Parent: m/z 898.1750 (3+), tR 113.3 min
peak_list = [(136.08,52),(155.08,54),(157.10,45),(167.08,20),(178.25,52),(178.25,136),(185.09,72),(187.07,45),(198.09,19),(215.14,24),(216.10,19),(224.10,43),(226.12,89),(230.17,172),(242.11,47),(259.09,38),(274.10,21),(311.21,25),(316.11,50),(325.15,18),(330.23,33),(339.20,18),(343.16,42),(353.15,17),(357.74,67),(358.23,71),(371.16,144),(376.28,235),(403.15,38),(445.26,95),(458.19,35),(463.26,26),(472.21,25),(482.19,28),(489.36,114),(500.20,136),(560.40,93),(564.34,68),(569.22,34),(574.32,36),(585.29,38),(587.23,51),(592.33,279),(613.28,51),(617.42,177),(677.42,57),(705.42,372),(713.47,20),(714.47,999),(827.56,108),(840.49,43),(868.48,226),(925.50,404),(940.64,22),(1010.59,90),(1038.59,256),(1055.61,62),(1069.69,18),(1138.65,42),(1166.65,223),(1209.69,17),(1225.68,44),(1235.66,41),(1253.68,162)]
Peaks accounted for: 376.28: y(1) +K(tmt) | 489.36: y(2) +L | 560.40: y(3) +A | 617.42: y(4) +G | 714.47: y(5) +P | 357.74: y(5)²⁺ | 827.56: y(6) +I | 940.64: y(7) +I | 1069.69: y(8) +E | 358.23: b(1) +(tmt)-Q | 445.26: b(2) +S | 592.33: b(3) +F | 705.42: b(4) +I | 868.48: b(5) +Y | 925.50: b(6) +G | 1038.59: b(7) +L | 1166.65: b(8) +Q | 1253.68: b(9) +S | 574.32: b(3)-H2O | 1235.66: b(9)-H2O | 330.23: a(1) | 564.34: a(3) | 677.42: a(4) | 840.49: a(5) | 1010.59: a(7) | 1138.65: a(8) | 1225.68: a(9) | 155.08: PG internal | 157.10: SP-CO internal | 167.08: SP-H2O internal | 185.09: SP internal | 187.07: GE internal | 198.09: QS-H2O internal | 216.10: QS internal | 224.10: PSG-H2O internal | 226.12: PGA internal | 242.11: PSG internal | 259.09: EE internal | 274.10: SGE internal | 316.11: GEE internal | 339.20: IPGA internal | 371.16: PSGE internal | 403.15: SGEE internal | 500.20: PSGEE internal | 613.28: PSGEEI internal | 136.08: imm. Y | 230.17: cleaved tag
Best hit: (tmt)-QSFIYGLQSPSGEEIIPGALK(tmt) (near certain)
Modified residues: a TMT 6/10/11-plex tag on the N-terminus and a TMT 6/10/11-plex tag on K21 | Theoretical neutral mass: 2691.4889 Da | Mass error: +5.3 ppm | Intensity explained: 90% | Bonds covered: 17 of 20 | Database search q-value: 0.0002 | Protein match: DNA polymerase III subunit alpha (Dhaf_2410, B8FTK4) | Taxon: Desulfitobacterium hafniense | Order not shown by the fragments: P10-E13

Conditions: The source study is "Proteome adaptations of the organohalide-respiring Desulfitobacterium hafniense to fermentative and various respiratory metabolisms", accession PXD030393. The sample derives from Desulfitobacterium hafniense DCB-2. Recorded for this sample: strain: DCB-2; material: cells; extract: OFF-Gel peptide fraction; fraction: 02. Peptides were generated by digestion with trypsin. Instrument: Orbitrap Fusion Lumos, HCD.